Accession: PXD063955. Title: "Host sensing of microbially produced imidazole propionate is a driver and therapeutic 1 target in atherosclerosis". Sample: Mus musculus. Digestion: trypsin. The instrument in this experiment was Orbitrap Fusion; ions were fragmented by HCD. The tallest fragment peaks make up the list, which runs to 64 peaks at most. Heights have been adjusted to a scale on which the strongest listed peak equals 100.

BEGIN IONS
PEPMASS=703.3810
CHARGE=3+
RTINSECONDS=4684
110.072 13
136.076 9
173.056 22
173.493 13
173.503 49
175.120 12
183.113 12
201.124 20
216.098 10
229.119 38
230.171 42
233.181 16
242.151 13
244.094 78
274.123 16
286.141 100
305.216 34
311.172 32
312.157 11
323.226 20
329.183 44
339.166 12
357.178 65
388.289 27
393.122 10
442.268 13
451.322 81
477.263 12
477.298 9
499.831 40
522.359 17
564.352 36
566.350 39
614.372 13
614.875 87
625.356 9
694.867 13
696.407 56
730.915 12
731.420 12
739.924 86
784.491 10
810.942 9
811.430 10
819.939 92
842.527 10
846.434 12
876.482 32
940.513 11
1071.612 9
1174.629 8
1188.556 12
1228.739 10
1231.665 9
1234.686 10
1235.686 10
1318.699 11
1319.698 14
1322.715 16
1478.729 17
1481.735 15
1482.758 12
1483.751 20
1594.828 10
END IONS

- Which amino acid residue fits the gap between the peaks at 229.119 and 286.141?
  The observed gap, 57.022, agrees with the residue mass of glycine (G), 57.021.

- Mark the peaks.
  286.141 b(3)
819.939 y(8)^2
614.875 y(5)^2
739.924 y(7)^2
451.322 y(1)
244.094 internal-DGA
357.178 b(4)
696.407 y(6)^2
329.183 a(4)
499.831 y(3)^2
566.350 y(2)
229.119 b(2)
564.352 y(4)^2
305.216 tag ion
876.482 y(9)^2
173.056 internal-DG
201.124 a(2)
274.123 internal-LC[Carbamidomethyl]
242.151 internal-GAL
731.420 y(7)-H2O^2 13C
730.915 y(7)-H2O^2
339.166 b(4)-H2O
940.513 y(11)^2
811.430 y(8)-NH3^2
1228.739 y(5)
136.076 Y immonium
810.942 y(8)-H2O^2

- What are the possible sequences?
  LDGALC[Carbamidomethyl]SYTEK[TMTpro]DK[TMTpro] (prob. 0.99)

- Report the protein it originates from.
  Uridine phosphorylase 1 (Upp1, P52624), residues 221 to 233.